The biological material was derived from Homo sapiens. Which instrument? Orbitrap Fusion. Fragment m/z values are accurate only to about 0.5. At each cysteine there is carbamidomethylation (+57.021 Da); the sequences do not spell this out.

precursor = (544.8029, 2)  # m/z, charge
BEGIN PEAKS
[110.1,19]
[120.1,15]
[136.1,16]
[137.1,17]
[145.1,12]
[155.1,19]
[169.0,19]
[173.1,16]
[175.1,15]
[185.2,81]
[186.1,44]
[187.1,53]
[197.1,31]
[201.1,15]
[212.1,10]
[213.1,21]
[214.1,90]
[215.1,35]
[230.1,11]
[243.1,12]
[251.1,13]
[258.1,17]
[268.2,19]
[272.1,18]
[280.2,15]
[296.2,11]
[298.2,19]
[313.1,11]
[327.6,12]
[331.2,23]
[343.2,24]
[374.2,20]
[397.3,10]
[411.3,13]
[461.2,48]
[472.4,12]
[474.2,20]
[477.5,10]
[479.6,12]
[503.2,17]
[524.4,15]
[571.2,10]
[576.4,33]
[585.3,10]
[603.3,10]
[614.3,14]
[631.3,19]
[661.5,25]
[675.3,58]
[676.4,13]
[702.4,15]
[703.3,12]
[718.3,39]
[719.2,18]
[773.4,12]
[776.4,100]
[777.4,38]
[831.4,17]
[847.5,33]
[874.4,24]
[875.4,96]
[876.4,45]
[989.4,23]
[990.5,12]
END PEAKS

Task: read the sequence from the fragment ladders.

The neutral mass is 1087.591 Da for the 2+ precursor at m/z 544.8029.

From the C-terminus, the y series, with water plus one proton (19.018) as its origin:
y 185.2: +166.2 = an unassigned stretch
y 298.2: +113.0 = L/I
y 461.2: +163.0 = Y
y 576.4: +115.2 = D
y 675.3: +98.9 = V
y 776.4: +101.1 = T
y 875.4: +99.0 = V
y 989.4: +114.0 = N
Beyond the last y ion, up to the whole peptide (MH+): 99.2 = V

From the N-terminus, the b series, with one proton (1.007) as its origin:
b2 214.1: +213.1 = a gap consistent with G + R, or N + V
b3 313.1: +99.0 = V

Combined: VNVTVDYL[166.2 Da]. These steps give only the mass of each gap. L = Leu or Ile.

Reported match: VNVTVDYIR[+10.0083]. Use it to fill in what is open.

- R[+10.0083]: calculated 166.109, observed 166.2
Its calculated mass is 1087.590 Da, and the precursor gives 1087.591.

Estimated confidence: high
Peak labels:
- 185.2: y1
- 298.2: y2
- 461.2: y3
- 576.4: y4
- 675.3: y5
- 776.4: y6
- 875.4: y7
- 989.4: y8
- 214.1: b2
- 313.1: b3
- 280.2: y2-H2O
- 197.1: b2-NH3
- 296.2: b3-NH3
- 397.3: b4-NH3
- 773.4: b7-H2O
- 136.1: immonium Y
- 676.4: y5 isotope
- 777.4: y6 isotope
- 876.4: y7 isotope
- 990.5: y8 isotope